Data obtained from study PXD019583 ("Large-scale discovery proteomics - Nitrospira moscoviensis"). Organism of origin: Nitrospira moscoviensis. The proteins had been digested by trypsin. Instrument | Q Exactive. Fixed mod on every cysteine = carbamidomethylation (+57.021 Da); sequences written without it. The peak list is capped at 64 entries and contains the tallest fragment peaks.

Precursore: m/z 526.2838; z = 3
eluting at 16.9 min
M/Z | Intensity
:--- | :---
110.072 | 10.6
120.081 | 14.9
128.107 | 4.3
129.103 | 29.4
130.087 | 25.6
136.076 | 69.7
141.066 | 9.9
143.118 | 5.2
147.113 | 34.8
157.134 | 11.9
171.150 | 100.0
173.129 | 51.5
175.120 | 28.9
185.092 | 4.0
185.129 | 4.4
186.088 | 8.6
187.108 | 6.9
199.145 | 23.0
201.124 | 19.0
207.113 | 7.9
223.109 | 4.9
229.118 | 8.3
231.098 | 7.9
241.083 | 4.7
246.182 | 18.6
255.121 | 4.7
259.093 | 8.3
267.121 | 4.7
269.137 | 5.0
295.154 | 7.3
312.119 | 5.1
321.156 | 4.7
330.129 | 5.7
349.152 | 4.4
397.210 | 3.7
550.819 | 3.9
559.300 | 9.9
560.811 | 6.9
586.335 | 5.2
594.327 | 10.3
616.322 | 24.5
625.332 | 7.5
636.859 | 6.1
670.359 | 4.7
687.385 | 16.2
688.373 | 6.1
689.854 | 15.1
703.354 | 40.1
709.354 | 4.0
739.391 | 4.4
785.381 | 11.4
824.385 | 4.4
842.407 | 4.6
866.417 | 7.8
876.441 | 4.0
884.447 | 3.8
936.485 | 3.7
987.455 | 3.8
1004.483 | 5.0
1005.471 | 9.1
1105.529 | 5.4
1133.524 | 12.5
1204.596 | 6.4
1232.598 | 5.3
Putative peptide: VVEEALARN(deam)GYQVK
Estimated confidence: 0.98
PTMs: deamidation on N9
Formula: C69H113N19O23
Calculated monoisotopic mass: 1575.8257 Da
Mass error: +2.5 ppm
Protein: Lipoprotein (NITMOv2_3711, A0A0K2GGL1)
Position in protein: 149-162
Organism: Nitrospira moscoviensis
Explained peaks: 147.113 -> y1+, 246.182 -> y2+, 594.327 -> y5+, 709.354 -> y6+, 936.485 -> y8+, 560.811 -> y10++, 625.332 -> y11++, 689.854 -> y12++, 739.391 -> y13++, 199.145 -> b2+, 129.103 -> y1-H2O+, 130.087 -> y1-NH3+, 616.322 -> y11-H2O++, 171.150 -> a2+, 157.134 -> internal-AL-CO, 185.129 -> internal-AL, 201.124 -> internal-VE-CO, 229.118 -> internal-VE, 231.098 -> internal-EE-CO, 241.083 -> internal-EE-H2O, 259.093 -> internal-EE, 312.119 -> internal-EEA-H2O, 330.129 -> internal-EEA, 349.152 -> internal-GYQ, 136.076 -> Imm-Y